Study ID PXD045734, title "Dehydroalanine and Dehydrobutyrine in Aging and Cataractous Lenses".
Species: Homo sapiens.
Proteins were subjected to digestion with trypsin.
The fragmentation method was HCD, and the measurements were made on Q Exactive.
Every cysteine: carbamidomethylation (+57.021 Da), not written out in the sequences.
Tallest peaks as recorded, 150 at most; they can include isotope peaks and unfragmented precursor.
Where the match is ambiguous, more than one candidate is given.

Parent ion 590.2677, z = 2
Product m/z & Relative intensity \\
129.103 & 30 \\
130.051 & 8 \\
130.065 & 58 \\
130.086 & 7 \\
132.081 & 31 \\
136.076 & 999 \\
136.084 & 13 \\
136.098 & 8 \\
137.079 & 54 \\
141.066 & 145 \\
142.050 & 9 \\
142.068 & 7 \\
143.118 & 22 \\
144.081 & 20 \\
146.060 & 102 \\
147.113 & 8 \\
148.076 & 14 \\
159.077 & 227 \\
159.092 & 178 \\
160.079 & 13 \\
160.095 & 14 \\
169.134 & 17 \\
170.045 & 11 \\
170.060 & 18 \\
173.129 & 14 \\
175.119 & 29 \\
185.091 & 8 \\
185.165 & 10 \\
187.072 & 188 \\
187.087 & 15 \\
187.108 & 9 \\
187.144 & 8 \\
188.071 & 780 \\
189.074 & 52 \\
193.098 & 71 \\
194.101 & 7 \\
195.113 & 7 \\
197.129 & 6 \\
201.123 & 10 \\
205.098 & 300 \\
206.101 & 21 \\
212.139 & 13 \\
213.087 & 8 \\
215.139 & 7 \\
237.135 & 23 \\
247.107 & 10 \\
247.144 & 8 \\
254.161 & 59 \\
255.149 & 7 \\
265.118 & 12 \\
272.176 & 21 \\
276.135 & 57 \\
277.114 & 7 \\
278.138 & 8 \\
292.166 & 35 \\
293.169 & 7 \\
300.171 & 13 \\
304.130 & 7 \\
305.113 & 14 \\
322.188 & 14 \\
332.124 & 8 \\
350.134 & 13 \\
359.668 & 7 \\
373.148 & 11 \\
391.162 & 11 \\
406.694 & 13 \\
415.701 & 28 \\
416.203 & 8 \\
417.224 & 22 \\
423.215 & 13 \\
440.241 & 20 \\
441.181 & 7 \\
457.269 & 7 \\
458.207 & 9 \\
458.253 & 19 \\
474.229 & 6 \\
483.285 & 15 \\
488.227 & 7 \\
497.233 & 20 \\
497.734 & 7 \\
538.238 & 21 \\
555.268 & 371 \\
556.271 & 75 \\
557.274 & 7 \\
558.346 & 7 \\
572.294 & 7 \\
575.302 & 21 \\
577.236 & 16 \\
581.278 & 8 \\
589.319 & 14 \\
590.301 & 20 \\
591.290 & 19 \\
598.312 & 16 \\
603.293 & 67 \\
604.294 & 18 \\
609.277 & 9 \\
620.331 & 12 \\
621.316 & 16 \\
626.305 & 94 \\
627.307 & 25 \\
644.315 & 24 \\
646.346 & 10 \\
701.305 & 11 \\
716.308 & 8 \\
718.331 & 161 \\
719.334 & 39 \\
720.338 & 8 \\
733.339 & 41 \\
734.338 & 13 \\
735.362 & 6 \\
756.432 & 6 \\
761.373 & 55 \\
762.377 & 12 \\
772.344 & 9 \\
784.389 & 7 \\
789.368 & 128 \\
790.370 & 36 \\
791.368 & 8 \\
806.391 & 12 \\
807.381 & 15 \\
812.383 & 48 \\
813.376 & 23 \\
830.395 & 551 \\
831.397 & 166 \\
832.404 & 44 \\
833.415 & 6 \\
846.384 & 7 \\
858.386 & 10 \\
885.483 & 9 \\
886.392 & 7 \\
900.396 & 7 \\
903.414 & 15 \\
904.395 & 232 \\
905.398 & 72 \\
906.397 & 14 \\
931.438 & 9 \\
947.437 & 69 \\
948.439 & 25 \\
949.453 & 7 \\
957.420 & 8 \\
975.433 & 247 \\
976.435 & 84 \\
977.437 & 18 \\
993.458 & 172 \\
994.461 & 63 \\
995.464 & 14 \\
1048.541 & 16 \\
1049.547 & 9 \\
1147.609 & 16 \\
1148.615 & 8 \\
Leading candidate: GEYPRWDAW
Estimated confidence: high, 99%
Modified residues: none; Calculated monoisotopic mass: 1178.5145 Da; Explained intensity: 68%; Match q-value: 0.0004; Measured neutral mass: 1178.521 Da; Order not fixed by the main ion series: G1-E2
Marked peaks: 136.076 (immonium Y), 137.079 (immonium Y isotope), 159.077 (a2), 159.092 (immonium W), 160.079 (a2 isotope), 160.095 (immonium W isotope), 187.072 (b2), 187.087 (y1-H2O), 205.098 (y1), 206.101 (y1 isotope), 254.161 (int PR), 276.135 (y2), 332.124 (b3-H2O), 350.134 (b3), 373.148 (y3-H2O), 391.162 (y3), 406.694 (y6-H2O++), 415.701 (y6++), 416.203 (y6++ isotope), 417.224 (int YPR), 440.241 (int PRW), 497.233 (y7++), 497.734 (y7++ isotope), 555.268 (int PRWD), 556.271 (int PRWD isotope), 557.274 (int PRWD 2nd isotope), 577.236 (y4), 603.293 (b5), 604.294 (b5 isotope), 626.305 (int PRWDA), 627.307 (int PRWDA isotope), 733.339 (y5), 734.338 (y5 isotope), 761.373 (a6), 762.377 (a6 isotope), 772.344 (b6-NH3), 789.368 (b6), 790.370 (b6 isotope), 791.368 (b6 2nd isotope), 812.383 (y6-H2O), 813.376 (y6-NH3), 830.395 (y6), 831.397 (y6 isotope), 832.404 (y6 2nd isotope), 886.392 (b7-H2O), 904.395 (b7), 905.398 (b7 isotope), 906.397 (b7 2nd isotope), 947.437 (a8), 948.439 (a8 isotope), 957.420 (b8-H2O), 975.433 (b8), 976.435 (b8 isotope), 977.437 (b8 2nd isotope), 993.458 (y7), 994.461 (y7 isotope), 995.464 (y7 2nd isotope)